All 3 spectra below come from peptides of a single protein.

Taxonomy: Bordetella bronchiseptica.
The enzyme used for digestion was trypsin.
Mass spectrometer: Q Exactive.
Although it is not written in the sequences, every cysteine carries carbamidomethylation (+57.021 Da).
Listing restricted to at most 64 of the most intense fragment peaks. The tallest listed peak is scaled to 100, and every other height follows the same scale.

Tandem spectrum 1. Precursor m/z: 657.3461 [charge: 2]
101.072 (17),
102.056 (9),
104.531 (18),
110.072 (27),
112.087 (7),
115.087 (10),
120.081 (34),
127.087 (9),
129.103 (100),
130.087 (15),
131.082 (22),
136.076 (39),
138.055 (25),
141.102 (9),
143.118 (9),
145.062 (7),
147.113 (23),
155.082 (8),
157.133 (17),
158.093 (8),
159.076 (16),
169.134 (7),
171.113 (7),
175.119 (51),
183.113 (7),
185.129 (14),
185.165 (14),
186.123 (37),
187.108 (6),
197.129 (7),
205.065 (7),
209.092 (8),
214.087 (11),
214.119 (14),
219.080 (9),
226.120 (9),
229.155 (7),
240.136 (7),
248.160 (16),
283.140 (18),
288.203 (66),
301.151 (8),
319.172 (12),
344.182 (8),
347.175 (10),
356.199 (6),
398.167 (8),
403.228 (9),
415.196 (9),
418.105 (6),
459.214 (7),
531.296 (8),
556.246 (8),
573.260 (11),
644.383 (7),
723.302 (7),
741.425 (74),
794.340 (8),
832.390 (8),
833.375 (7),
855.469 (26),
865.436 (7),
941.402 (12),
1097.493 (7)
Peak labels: 101.072 [immonium Q], 112.087 [immonium R-NH3], 131.082 [a_2], 158.093 [y_1-NH3], 159.076 [b_2], 175.119 [y_1], 288.203 [y_2], 301.151 [internal-DGK], 403.228 [y_3], 415.196 [internal-DGKN], 459.214 [b_5], 531.296 [y_4], 556.246 [b_6-NH3], 573.260 [b_6], 644.383 [y_5], 741.425 [y_6], 855.469 [y_7]
Rank 1: SADGKNPLQDLR
ID confidence: 0.99
Probably mixed in: AM[Oxidation]GVFAEDCATK, 2+, precursor 658.28. Ions: 147.113 [y_1], 219.080 [b_2], 248.160 [y_2], 723.302 [y_6], 794.340 [y_7], 941.402 [y_8], 1097.493 [y_10]

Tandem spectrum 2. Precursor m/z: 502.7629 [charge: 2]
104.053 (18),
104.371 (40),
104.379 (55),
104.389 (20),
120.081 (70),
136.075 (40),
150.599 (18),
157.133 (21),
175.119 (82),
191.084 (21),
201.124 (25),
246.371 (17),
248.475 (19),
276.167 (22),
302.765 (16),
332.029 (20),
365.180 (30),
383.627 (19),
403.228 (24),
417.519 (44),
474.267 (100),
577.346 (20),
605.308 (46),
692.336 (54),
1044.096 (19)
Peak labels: 104.053 [immonium M], 175.119 [y_1], 403.228 [y_3], 474.267 [y_4], 605.308 [y_5], 692.336 [y_6]
Rank 1: QAISMAIDR
ID confidence: 0.99

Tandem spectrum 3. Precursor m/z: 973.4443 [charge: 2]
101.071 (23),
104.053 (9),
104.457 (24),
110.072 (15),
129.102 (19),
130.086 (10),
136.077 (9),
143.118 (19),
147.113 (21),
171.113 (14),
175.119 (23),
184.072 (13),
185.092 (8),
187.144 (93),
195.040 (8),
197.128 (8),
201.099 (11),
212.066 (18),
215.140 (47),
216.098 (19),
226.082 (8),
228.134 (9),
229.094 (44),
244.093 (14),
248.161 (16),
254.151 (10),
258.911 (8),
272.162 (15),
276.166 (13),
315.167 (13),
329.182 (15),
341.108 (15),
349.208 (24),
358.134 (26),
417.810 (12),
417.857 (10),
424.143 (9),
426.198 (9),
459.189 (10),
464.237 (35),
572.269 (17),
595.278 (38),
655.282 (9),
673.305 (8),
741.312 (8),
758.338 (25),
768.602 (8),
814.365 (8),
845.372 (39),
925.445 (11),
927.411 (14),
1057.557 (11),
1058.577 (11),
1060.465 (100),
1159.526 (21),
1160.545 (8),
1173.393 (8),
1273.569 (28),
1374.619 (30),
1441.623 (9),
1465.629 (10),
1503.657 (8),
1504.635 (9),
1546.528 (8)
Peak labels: 101.071 [immonium Q], 104.053 [immonium M], 129.102 [y_1-H2O], 130.086 [y_1-NH3], 136.077 [immonium Y], 147.113 [y_1], 187.144 [a_2], 197.128 [b_2-H2O], 201.099 [internal-NN-CO], 215.140 [b_2], 216.098 [internal-TN], 226.082 [internal-NE-H2O], 228.134 [internal-LN], 229.094 [internal-NN], 244.093 [internal-NE], 248.161 [y_2], 315.167 [internal-TNV], 329.182 [b_3], 349.208 [y_3], 358.134 [internal-NNE], 426.198 [b_4-NH3], 464.237 [y_4], 572.269 [b_5], 595.278 [y_5], 673.305 [b_6], 741.312 [y_6-NH3], 758.338 [y_6], 845.372 [y_7], 1060.465 [y_9], 1159.526 [y_10], 1273.569 [y_11], 1374.619 [y_12], 1465.629 [b_13-NH3], 1503.657 [y_13]
Rank 1: TLNNETNVSQSYMDTTK
ID confidence: 0.99

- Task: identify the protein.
  ABC transporter, substrate-binding protein, family 5 (L490_4417, A0ABR4RPY4).

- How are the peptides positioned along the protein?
  TLNNETNVSQSYMDTTK (113-129), SADGKNPLQDLR (302-313), QAISMAIDR (316-324).

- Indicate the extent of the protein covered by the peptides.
  Coverage by residue: 38 of 542 (7%).